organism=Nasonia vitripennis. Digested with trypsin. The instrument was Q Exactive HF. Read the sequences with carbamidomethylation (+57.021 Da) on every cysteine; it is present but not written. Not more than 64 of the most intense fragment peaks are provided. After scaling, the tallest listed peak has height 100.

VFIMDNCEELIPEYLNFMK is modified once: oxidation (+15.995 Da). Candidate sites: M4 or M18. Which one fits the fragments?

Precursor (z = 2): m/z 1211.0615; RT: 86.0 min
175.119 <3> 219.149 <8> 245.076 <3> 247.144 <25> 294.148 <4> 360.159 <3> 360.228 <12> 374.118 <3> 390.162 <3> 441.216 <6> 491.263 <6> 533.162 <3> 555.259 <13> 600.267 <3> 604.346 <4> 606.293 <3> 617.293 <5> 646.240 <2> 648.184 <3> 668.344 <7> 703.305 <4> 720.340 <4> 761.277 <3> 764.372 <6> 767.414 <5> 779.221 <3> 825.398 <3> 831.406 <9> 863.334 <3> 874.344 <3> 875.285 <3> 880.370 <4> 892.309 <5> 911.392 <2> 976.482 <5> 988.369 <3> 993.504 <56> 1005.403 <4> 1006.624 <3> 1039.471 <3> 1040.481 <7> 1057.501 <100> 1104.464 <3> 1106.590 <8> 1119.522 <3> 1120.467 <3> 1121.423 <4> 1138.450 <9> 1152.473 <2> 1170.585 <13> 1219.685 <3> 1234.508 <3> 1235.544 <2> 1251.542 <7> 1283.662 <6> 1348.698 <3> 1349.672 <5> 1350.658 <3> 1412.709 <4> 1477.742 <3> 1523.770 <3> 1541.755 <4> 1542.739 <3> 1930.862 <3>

When tested against y4 at 555.259, y8 at 1057.501 and y9 at 1170.585, the placement at M18 holds and the placement at M4 does not. VFIMDNCEELIPEYLNFM[+15.9949]K, modified at M18.

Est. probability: 99%
Peak identities: 294.15 y2; 441.22 y3; 555.26 y4; 668.34 y5; 831.41 y6; 1057.50 y8; 1170.59 y9; 1283.66 y10; 1412.71 y11; 1541.76 y12; 1930.86 y15; 247.14 b2; 360.23 b3; 491.26 b4; 606.29 b5; 720.34 b6; 880.37 b7; 1138.45 b9; 1251.54 b10; 604.35 y5-CH4SO; 993.50 y8-CH4SO; 1040.48 y8-NH3; 1106.59 y9-CH4SO; 703.31 b6-NH3; 863.33 b7-NH3; 1121.42 b9-NH3; 1234.51 b10-NH3; 219.15 a2; 360.16 internal-IMD; 390.16 internal-PEY; 533.16 internal-NCEE; 617.29 internal-PEYLN